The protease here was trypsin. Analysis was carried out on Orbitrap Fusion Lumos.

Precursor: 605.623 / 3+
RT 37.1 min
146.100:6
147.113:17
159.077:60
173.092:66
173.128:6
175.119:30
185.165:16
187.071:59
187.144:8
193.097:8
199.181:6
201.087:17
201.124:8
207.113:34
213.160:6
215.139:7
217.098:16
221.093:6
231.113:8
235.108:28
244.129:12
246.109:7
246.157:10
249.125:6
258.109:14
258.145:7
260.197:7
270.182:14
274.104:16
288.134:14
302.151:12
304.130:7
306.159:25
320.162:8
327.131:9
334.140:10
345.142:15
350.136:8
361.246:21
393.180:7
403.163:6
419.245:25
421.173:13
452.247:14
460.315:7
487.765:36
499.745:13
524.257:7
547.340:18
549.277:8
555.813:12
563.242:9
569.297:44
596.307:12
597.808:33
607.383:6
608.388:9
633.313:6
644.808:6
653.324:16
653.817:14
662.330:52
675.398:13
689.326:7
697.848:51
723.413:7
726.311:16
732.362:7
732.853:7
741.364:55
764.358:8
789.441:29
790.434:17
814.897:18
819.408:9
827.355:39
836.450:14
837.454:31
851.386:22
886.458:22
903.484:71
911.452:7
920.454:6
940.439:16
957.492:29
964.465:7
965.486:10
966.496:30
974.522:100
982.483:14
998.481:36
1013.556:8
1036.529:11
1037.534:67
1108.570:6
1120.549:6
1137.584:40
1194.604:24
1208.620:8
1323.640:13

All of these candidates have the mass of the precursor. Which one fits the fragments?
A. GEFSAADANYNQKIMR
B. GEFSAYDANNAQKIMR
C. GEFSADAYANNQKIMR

Selected: C, GEFSADAYANNQKIMR.

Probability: 99%
Annotated peaks: a2+ at 159.077; y1+ at 175.119; b2+ at 187.071; int(FS-CO) at 207.113; int(FS-H2O) at 217.098; int(FS) at 235.108; int(ADA) at 258.109; int(SAD) at 274.104; y2+ at 306.159; b3+ at 334.140; int(SADA) at 345.142; int(DAY) at 350.136; a4+ at 393.180; b4-H2O+ at 403.163; y3+ at 419.245; b4+ at 421.173; y7++ at 452.247; y8++ at 487.765; y4+ at 547.340; y9++ at 569.297; y10-NH3++ at 596.307; y11-H2O++ at 653.324; y11-NH3++ at 653.817; y11++ at 662.330; y5+ at 675.398; y12++ at 697.848; y13-H2O++ at 732.362; y13-NH3++ at 732.853; y13++ at 741.364; y6+ at 789.441; y14++ at 814.897; y7-NH3+ at 886.458; y7+ at 903.484; y8-NH3+ at 957.492; y8+ at 974.522; y9-NH3+ at 1120.549; y9+ at 1137.584; y10+ at 1208.620; y11+ at 1323.640
Further peaks fit a co-eluting peptide: TAAENDFVTLK (2+, m/z 604.81): y1+ at 147.113; b2+ at 173.092; b3+ at 244.129; y2+ at 260.197; y3+ at 361.246; y4+ at 460.315; y5+ at 607.383; y7+ at 836.450; y9+ at 1036.529